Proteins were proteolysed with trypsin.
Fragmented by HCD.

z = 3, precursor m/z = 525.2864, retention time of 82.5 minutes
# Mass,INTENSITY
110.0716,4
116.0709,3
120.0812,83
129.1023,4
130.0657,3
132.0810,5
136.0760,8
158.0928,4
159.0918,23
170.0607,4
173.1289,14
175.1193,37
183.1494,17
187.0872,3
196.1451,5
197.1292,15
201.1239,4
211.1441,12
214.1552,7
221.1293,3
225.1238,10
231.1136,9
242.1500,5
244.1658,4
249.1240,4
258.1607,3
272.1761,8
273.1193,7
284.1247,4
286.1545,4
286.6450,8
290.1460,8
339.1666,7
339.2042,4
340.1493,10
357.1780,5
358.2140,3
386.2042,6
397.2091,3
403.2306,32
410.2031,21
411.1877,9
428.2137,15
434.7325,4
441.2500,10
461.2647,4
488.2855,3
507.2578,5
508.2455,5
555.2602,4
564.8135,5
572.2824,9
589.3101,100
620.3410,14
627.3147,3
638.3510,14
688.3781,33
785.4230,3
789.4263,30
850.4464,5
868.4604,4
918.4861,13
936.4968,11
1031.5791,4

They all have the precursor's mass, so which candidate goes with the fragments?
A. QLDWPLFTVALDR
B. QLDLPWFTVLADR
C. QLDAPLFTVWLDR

Best fit: C
Match counts for b and y ions: 6 for A, 4 for B and 12 for C.

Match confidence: confident, 99%
Peak annotations: 589.3101 = y4, 120.0812 = imm. F, 175.1193 = y1, 688.3781 = y5, 403.2306 = y3, 789.4263 = y6, 159.0918 = imm. W, 410.2031 = b4-H2O, 183.1494 = int. PL-CO, 428.2137 = b4, 173.1289 = int. TV-CO, 638.3510 = b6, 620.3410 = b6-H2O, 918.4861 = y7-H2O, 211.1441 = int. PL, 936.4968 = y7, 340.1493 = b3-NH3, 225.1238 = b2-NH3, 231.1136 = int. FT-H2O, 572.2824 = y4-NH3, 411.1877 = b4-NH3, 290.1460 = y2, 286.6450 = y4-NH3++, 273.1193 = y2-NH3, 214.1552 = a2, 339.1666 = b3-H2O, 386.2042 = y3-NH3, 507.2578 = b5-H2O, 508.2455 = b5-NH3, 242.1500 = b2, 357.1780 = b3, 564.8135 = y9-H2O++, 158.0928 = y1-NH3, 284.1247 = int. DAP, 201.1239 = int. TV, 286.1545 = y4-H2O++, 868.4604 = b8-H2O, 249.1240 = int. FT, 397.2091 = int. LDAP, 221.1293 = int. FT-CO, 785.4230 = b7, 358.2140 = int. PLF